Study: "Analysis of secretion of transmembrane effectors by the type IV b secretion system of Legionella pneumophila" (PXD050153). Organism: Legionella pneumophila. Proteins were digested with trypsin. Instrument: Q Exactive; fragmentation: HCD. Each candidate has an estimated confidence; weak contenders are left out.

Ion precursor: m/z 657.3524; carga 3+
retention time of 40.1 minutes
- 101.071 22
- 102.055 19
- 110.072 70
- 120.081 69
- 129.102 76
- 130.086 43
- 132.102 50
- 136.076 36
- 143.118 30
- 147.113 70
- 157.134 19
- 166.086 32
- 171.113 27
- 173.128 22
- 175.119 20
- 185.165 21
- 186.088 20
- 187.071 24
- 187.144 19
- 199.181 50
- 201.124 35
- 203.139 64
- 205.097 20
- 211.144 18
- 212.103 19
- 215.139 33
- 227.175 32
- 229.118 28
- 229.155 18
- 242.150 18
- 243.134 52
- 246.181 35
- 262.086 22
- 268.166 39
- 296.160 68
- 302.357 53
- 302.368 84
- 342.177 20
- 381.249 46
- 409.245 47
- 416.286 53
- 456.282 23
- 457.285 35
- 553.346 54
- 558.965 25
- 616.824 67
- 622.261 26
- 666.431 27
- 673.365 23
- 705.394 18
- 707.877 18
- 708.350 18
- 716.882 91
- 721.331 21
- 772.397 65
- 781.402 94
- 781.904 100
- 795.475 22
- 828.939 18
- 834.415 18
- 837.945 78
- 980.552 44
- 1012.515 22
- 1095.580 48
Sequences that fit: {"[-17.0265]-QALLESLHDGQELHGIVK": 0.99}
Calculated monoisotopic mass: 1969.0269 Da; Precursor error: +4.3 ppm; Order taken from the database: Q1-L3, G10-Q11, G15-I16
Peak annotations:
imm(Q)	101.071
imm(E)	102.055
imm(H)	110.072
y(1)-H2O	129.102
y(1)-NH3	130.086
int GI-CO	143.118
y(1)	147.113
int GI	171.113
int SL-CO	173.128
int GQ	186.088
int LL-CO	199.181
int SL	201.124
int LE-CO	215.139
int LL	227.175
y(2)-NH3	229.155
int LE	243.134
y(2)	246.181
a(3)	268.166
b(3)	296.160
a(4)	381.249
b(4)	409.245
y(4)	416.286
y(5)	553.346
y(15)³⁺	558.965
y(11)²⁺	616.824
y(6)	666.431
y(12)²⁺	673.365
y(13)-H2O²⁺	707.877
y(13)²⁺	716.882
y(14)-H2O²⁺	772.397
y(14)²⁺	781.402
y(14)²⁺ isotope	781.904
y(7)	795.475
y(15)-H2O²⁺	828.939
y(15)²⁺	837.945
y(9)	980.552
y(10)	1095.580